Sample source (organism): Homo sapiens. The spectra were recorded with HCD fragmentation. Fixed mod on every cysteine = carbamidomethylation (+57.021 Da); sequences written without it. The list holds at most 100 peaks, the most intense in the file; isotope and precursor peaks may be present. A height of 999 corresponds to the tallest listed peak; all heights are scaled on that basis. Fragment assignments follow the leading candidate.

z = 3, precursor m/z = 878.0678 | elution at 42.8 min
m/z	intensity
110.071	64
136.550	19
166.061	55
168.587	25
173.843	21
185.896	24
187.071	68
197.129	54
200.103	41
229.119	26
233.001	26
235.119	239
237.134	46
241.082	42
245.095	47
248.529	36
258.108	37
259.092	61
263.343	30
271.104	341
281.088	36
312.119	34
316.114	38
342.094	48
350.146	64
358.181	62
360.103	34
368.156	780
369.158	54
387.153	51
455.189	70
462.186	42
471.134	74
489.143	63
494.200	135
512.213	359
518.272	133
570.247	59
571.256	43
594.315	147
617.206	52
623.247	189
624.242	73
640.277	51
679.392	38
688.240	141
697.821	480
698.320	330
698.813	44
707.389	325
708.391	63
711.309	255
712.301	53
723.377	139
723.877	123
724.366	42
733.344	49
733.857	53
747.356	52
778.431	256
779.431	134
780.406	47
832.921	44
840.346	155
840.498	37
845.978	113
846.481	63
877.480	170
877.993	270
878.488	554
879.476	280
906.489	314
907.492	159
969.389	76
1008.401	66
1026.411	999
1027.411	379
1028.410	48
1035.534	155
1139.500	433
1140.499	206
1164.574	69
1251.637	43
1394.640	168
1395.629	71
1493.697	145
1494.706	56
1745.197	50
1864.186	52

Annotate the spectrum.
271.104 y(2)+, 368.156 y(3)+, 455.189 y(4)+, 512.213 y(5)+, 640.277 y(6)+, 711.309 y(7)+, 840.346 y(8)+, 969.389 y(9)+, 1026.411 y(10)+, 1139.500 y(11)+, 570.247 y(11)++, 237.134 b(2)+, 594.315 b(5)+, 707.389 b(6)+, 778.431 b(7)+, 906.489 b(8)+, 1035.534 b(9)+, 518.272 b(9)++, 1164.574 b(10)+, 1394.640 b(12)+, 697.821 b(12)++, 1493.697 b(13)+, 747.356 b(13)++, 350.146 y(3)-H2O+, 494.200 y(5)-H2O+, 623.247 y(6)-NH3+, 312.119 y(6)-NH3++, 1008.401 y(10)-H2O+, 187.071 internal GE, 200.103 internal AQ, 235.119 internal HP, 241.082 internal EE-H2O, 245.095 internal PM[+15.9949], 258.108 internal QE, 259.092 internal EE, 316.114 internal GEE, 342.094 internal EDD-H2O, 358.181 internal PM[+15.9949]I, 360.103 internal EDD, 387.153 internal QEE, 110.071 immonium H, 369.158 y(3)+ M+1, 698.320 b(12)++ M+1, 708.391 b(6)+ M+1, 779.431 b(7)+ M+1, 907.492 b(8)+ M+1, 1027.411 y(10)+ M+1, 1028.410 y(10)+ M+2, 1140.499 y(11)+ M+1, 1494.706 b(13)+ M+1

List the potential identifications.
VHPM[+15.9949]ILAQEEDDVLGEEAQGSPHD
Confidence: 0.99

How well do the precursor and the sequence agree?
Theoretical m/z = 878.0659, thus error = +2.2 ppm.

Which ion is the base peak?
The ion at m/z 1026.411 is y(10)+, corresponding to the last 10 residues (GEEAQGSPHD), charge 1+.

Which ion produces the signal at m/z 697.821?
The peak at m/z 697.821 is the ion b(12)++, which here means the first 12 residues (VHPMILAQEEDD), charge 2+.

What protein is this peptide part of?
Methyltransferase-like protein 22 (METTL22, Q9BUU2), residues 144 to 167.